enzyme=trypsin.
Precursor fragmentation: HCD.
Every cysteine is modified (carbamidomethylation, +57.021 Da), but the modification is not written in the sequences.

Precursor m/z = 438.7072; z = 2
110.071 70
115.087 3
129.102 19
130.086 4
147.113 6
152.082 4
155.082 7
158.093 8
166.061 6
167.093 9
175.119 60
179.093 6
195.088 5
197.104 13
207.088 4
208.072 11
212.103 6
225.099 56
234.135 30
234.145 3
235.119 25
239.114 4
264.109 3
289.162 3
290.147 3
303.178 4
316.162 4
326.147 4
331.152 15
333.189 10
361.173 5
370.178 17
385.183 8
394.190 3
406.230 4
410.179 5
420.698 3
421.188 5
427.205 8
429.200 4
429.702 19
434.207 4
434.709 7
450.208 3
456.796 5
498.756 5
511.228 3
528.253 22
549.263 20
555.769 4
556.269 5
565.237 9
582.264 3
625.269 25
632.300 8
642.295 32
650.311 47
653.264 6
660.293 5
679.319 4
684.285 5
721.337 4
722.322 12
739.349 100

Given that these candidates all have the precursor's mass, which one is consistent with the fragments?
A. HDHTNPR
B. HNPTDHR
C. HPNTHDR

C

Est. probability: 99%
Marked peaks: 110.071 immonium H | 158.093 y1-NH3 | 175.119 y1 | 212.103 internal PN | 235.119 b2 | 239.114 internal TH | 290.147 y2 | 331.152 b3-H2O | 361.173 y6-H2O(2+) | 370.178 y6(2+) | 410.179 y3-NH3 | 427.205 y3 | 429.702 prec-H2O(2+) | 450.208 b4 | 511.228 y4-NH3 | 528.253 y4 | 565.237 internal PNTHD | 625.269 y5-NH3 | 642.295 y5 | 684.285 b6-H2O | 721.337 y6-H2O | 722.322 y6-NH3 | 739.349 y6